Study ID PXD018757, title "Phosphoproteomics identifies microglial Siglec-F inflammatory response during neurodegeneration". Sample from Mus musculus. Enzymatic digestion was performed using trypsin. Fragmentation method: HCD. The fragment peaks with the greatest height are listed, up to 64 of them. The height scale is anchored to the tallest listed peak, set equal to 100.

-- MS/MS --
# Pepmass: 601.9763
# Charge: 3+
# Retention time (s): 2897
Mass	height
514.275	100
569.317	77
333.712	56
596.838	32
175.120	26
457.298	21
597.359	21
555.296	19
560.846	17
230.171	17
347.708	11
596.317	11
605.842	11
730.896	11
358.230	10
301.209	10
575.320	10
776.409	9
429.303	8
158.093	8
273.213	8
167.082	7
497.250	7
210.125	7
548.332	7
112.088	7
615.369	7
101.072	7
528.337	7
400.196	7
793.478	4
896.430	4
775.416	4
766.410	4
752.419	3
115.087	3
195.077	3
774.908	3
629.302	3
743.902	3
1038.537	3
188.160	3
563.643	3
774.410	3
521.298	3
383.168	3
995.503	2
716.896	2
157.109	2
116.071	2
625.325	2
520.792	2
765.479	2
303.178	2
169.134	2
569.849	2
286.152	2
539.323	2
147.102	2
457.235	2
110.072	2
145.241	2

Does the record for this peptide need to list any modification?
Yes, list a TMT 6/10/11-plex tag on the N-terminus and phosphorylation on S5.

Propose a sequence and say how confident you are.
#1 (+229.16)-AGVAS(+79.97)PVQRDPNGAR: 99%

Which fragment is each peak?
101.072 (Q immonium), 112.088 (R-NH3 immonium), 157.109 (y1-H2O), 158.093 (y1-NH3), 175.120 (y1), 230.171 (tag ion), 273.213 (a1), 286.152 (y3-NH3), 301.209 (b1), 303.178 (y3), 358.230 (b2), 400.196 (y4-NH3), 429.303 (a3), 457.235 (y8^2), 457.298 (b3), 497.250 (y5-NH3), 514.275 (y5), 528.337 (b4), 539.323 (b9-H3PO4^2), 555.296 (y10^2), 569.317 (parent-H3PO4^3), 596.317 (internal-PVQRD), 596.838 (b10-H3PO4^2), 597.359 (b5-H3PO4), 625.325 (y12-H3PO4^2), 629.302 (y6), 730.896 (b13-H3PO4^2), 766.410 (b14-H3PO4^2), 793.478 (b7-H3PO4), 896.430 (y8-NH3), 995.503 (y9-NH3)

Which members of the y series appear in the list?
y1, y3, y5, y6, y8 and y10.

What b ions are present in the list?
b1, b2, b3 and b4.

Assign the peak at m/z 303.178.
Ion y3 is the peak at m/z 303.178: the last 3 residues (GAR), charge 1+.

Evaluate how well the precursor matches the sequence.
Computed m/z 601.9737, giving +4.4 ppm error.